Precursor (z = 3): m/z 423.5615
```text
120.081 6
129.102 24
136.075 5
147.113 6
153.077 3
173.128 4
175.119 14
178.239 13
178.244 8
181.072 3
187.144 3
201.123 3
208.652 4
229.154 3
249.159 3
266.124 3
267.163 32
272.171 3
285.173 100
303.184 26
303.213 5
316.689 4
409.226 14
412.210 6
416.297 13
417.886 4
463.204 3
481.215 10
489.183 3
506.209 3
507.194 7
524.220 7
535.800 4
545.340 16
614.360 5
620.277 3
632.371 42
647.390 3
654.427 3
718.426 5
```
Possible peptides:
  [Carbamyl]-HQTNISELKR (90%)
Elemental formula: C52H89N19O18
Calculated monoisotopic mass: 1267.6633 Da
Precursor error: -0.5 ppm
Intensity explained: 32%
Backbone bonds with an ion: 7 of 9
From protein: Band 4.1-like protein 3 (EPB41L3, Q9Y2J2)
Residues: 731-740
Species: Homo sapiens
Neutral mass: 1267.663 Da
Labelled peaks:
```text
120.081 6 = ?
129.102 24 = ?
136.075 5 = ?
147.113 6 = ?
153.077 3 = a1
173.128 4 = ?
175.119 14 = y1
178.239 13 = ?
178.244 8 = ?
181.072 3 = b1
187.144 3 = ?
201.123 3 = ?
208.652 4 = y3(2+)
229.154 3 = ?
249.159 3 = ?
266.124 3 = ?
267.163 32 = ?
272.171 3 = ?
285.173 100 = ?
303.184 26 = ?
303.213 5 = y2
316.689 4 = y5(2+)
409.226 14 = ?
412.210 6 = ?
416.297 13 = y3
417.886 4 = prec-17(3+)
463.204 3 = ?
481.215 10 = ?
489.183 3 = ?
506.209 3 = b4-18
507.194 7 = b4-17
524.220 7 = b4
535.800 4 = y9-18(2+)
545.340 16 = y4
614.360 5 = y5-18
620.277 3 = b5-17
632.371 42 = y5
647.390 3 = ?
654.427 3 = ?
718.426 5 = ?
```

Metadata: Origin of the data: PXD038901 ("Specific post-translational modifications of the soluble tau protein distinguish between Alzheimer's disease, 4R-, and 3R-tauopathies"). Biological source: Homo sapiens. Sample conditions: material: post mortem brain cortex. Protease for the digest: trypsin. Data were collected with HCD fragmentation on Orbitrap Fusion Lumos.